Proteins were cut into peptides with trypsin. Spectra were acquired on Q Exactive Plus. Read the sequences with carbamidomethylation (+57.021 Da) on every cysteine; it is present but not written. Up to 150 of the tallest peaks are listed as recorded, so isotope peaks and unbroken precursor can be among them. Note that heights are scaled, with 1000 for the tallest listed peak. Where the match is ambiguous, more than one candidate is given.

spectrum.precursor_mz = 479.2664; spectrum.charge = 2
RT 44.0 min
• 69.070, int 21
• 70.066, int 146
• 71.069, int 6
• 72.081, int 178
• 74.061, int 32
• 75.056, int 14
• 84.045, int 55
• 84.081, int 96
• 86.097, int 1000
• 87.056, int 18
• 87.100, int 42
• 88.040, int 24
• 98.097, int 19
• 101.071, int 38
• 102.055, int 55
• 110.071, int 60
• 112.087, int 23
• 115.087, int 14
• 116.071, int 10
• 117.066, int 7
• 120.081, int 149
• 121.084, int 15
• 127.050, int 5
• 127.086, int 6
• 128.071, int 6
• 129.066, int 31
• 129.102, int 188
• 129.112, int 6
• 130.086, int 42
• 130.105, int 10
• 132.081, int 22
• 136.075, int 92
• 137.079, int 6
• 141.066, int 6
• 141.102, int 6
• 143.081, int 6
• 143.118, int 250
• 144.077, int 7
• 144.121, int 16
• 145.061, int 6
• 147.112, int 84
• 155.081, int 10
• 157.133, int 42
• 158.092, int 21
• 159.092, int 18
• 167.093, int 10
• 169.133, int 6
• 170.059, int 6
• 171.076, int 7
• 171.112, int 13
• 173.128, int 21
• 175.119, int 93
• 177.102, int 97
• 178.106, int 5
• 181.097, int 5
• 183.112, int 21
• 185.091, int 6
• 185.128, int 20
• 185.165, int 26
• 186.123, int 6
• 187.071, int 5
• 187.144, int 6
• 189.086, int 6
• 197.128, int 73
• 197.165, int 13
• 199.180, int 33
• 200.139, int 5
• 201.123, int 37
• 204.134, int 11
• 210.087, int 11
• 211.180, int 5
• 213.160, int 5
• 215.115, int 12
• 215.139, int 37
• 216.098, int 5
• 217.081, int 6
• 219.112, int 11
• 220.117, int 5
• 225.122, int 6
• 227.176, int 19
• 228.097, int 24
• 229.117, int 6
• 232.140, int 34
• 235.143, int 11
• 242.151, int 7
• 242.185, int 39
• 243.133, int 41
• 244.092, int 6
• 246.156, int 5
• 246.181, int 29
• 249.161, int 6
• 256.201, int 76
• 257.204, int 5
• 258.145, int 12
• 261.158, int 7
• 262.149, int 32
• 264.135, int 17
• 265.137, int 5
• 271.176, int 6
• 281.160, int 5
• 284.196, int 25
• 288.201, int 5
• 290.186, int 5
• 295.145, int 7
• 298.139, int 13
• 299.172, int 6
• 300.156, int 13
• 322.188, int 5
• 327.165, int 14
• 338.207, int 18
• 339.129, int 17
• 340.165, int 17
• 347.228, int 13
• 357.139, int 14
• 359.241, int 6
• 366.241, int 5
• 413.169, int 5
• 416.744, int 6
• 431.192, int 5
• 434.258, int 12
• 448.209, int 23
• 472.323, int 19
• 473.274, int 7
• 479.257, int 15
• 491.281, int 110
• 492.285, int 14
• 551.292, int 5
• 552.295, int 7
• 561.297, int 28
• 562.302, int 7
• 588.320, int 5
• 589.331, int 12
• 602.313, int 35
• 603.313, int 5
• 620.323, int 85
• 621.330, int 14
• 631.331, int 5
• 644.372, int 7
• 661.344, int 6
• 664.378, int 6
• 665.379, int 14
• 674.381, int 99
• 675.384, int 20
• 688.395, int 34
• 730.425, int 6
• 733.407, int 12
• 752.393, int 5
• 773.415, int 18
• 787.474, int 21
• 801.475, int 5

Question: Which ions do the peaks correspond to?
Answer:
147.11  y_1
246.18  y_2
347.23  y_3
434.26  y_4
491.28  y_5
620.32  y_6
733.41  y_7
225.12  b_2
338.21  b_3
129.10  y_1-H2O
130.09  y_1-NH3
473.27  y_5-H2O
602.31  y_6-H2O
84.05  a_1
197.13  a_2
117.07  internal GS-CO
127.05  internal GS-H2O
145.06  internal GS
171.08  internal ST-H2O
173.13  internal TV-CO
183.11  internal TV-H2O
187.07  internal EG
189.09  internal ST
199.18  internal IL-CO
201.12  internal TV
215.14  internal LE-CO
227.18  internal IL
243.13  internal LE
300.16  internal LEG
72.08  imm. V
74.06  imm. T
84.08  imm. K-NH3
86.10  imm. L/I
101.07  imm. Q
102.06  imm. E
87.10  imm. L/I isotope
130.11  y_1-H2O isotope
492.29  y_5 isotope
603.31  y_6-H2O isotope
621.33  y_6 isotope

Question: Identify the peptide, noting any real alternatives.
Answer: [Gln->pyro-Glu]-QILEGSTVK
Posterior probability: 99%

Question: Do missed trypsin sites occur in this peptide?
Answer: Zero missed sites.

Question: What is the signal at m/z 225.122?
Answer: m/z 225.122 is identified as b_2, representing the first 2 residues (QI), charge 1+.

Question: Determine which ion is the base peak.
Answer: The peak at m/z 86.097 is the ion imm. L/I, which here means the immonium ion of leucine or isoleucine.

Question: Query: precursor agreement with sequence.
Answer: m/z calculated: 479.2662. Resulting error: +0.4 ppm.